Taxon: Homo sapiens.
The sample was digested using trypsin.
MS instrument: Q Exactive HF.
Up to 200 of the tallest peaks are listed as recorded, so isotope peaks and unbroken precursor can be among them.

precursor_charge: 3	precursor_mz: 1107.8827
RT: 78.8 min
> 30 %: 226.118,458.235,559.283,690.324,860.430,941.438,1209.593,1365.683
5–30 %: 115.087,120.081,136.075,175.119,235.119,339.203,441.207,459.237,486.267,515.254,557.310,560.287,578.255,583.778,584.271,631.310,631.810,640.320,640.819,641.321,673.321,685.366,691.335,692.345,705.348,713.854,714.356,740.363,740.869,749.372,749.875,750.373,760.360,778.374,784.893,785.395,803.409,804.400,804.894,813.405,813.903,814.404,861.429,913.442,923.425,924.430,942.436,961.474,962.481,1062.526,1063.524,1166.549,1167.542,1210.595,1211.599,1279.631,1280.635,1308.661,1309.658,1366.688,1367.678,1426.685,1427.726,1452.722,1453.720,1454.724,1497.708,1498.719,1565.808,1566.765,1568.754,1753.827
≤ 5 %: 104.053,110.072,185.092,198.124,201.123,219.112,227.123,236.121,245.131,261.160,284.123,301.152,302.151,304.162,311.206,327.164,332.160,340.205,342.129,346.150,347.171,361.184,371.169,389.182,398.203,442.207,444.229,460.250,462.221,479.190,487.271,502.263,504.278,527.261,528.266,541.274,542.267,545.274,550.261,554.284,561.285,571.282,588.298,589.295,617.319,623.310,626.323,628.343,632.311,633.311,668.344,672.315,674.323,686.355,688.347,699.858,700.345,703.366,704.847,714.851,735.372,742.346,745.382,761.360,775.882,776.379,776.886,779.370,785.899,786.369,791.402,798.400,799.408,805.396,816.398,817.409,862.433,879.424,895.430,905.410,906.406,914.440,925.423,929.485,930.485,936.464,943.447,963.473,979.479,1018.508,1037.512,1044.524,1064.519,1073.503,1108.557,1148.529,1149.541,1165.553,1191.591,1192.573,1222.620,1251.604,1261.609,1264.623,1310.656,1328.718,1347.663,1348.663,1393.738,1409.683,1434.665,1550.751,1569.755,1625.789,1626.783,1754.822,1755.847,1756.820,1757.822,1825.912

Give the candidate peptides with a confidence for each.
HPEDVLSYPQLFAAGMLSGVFTTGIMTPGER (prob. 99%)

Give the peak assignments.
immonium M = 104.053; immonium H = 110.072; immonium F = 120.081; immonium Y = 136.075; y1 = 175.119; int. PQ-CO = 198.124; int. LS = 201.123; int. FA = 219.112; int. PQ = 226.118; int. PQ isotope = 227.123; b2 = 235.119; b2 isotope = 236.121; int. ML = 245.131; int. LF = 261.160; int. PGE = 284.123; int. GML = 302.151; y2 = 304.162; int. PQL = 339.203; int. PQL isotope = 340.205; int. PED = 342.129; b3-H2O = 346.150; int. FAAG = 347.171; y3 = 361.184; int. YPQ = 389.182; y4-NH3 = 441.207; y4-NH3 isotope = 442.207; y4 = 458.235; y4 isotope = 459.237; b8-H2O 2+ = 462.221; b4 = 479.190; int. YPQL = 502.263; y5-H2O = 541.274; a5 = 550.261; int. PEDVL = 554.284; int. PQLFA = 557.310; y5 = 559.283; y5 isotope = 560.287; y5 2nd isotope = 561.285; b5 = 578.255; b10 2+ = 583.778; int. PQLFAA = 628.343; b11-H2O 2+ = 631.310; b11-H2O 2+ isotope = 631.810; b11-H2O 2+ 2nd isotope = 632.311; b11 2+ = 640.320; b11 2+ isotope = 640.819; b11 2+ 2nd isotope = 641.321; y6-H2O = 672.315; y6 = 690.324; b12-H2O 2+ = 704.847; b12-H2O 2+ isotope = 705.348; b12 2+ = 713.854; b12 2+ isotope = 714.356; b12 2+ 2nd isotope = 714.851; b13-H2O 2+ = 740.363; b13-H2O 2+ isotope = 740.869; b13 2+ = 749.372; b13 2+ isotope = 749.875; a7 = 750.373; b7-H2O = 760.360; b7-H2O isotope = 761.360; b14-H2O 2+ = 775.882; b14-NH3 2+ = 776.379; b14-NH3 2+ isotope = 776.886; b7 = 778.374; b14 2+ = 784.893; b14 2+ isotope = 785.395; b14 2+ 2nd isotope = 785.899; y7 = 803.409; b15-H2O 2+ = 804.400; b15 2+ = 813.405; b15 2+ isotope = 813.903; b15 2+ 2nd isotope = 814.404; y8 = 860.430; y8 isotope = 861.429; y8 2nd isotope = 862.433; a8 = 913.442; a8 isotope = 914.440; b8-H2O = 923.425; b8-H2O isotope = 924.430; b8 = 941.438; b8 isotope = 942.436; b8 2nd isotope = 943.447; y9 = 961.474; y9 isotope = 962.481; y10-H2O = 1044.524; y10 = 1062.526; y10 isotope = 1063.524; y10 2nd isotope = 1064.519; b10-H2O = 1148.529; b10-H2O isotope = 1149.541; b10 = 1166.549; b10 isotope = 1167.542; y11-H2O = 1191.591; y11-NH3 = 1192.573; y11 = 1209.593; y11 isotope = 1210.595; y11 2nd isotope = 1211.599; b24-NH3 2+ = 1251.604; b11 = 1279.631; b11 isotope = 1280.635; y12 = 1308.661; y12 isotope = 1309.658; y12 2nd isotope = 1310.656; y13-H2O = 1347.663; y13-H2O isotope = 1348.663; y13 = 1365.683; y13 isotope = 1366.688; b12-NH3 = 1409.683; y14 = 1452.722; y14 isotope = 1453.720; y14 2nd isotope = 1454.724; b14-H2O = 1550.751; y15 = 1565.808; b15 = 1625.789; b15 isotope = 1626.783

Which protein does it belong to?
Mitochondrial carnitine/acylcarnitine carrier protein (SLC25A20, O43772), residues 103 to 133.